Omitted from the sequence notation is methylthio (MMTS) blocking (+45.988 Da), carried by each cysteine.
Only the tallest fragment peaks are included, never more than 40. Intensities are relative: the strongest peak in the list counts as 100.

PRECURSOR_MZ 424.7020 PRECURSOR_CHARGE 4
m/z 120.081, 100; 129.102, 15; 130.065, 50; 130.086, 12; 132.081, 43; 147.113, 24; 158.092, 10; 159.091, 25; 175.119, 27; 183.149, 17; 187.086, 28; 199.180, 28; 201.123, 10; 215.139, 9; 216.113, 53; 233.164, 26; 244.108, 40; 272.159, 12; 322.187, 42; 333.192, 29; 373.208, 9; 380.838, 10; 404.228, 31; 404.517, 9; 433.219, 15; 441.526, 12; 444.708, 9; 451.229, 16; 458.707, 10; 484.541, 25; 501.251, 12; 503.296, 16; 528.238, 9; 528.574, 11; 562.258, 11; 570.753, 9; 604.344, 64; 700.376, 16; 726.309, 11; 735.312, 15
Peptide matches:
1) IIEEAPAPGISEEFR + a calcium ion in place of two protons (+37.947 Da) (site open) 40%
Precursor neutral mass: 1694.779 Da
Assignments:
- immonium F, 120.08
- y1-NH3, 158.09
- y1, 175.12
- a2, 199.18
- y2, 322.19
- y3-H2O, 433.22
- y3, 451.23
- y10++, 570.75
- y13-H2O++, 726.31
- y13++, 735.31

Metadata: Species of origin: Marchantia polymorpha. Peptides were generated by digestion with trypsin. Instrument: Orbitrap Exploris 480; fragmentation: HCD.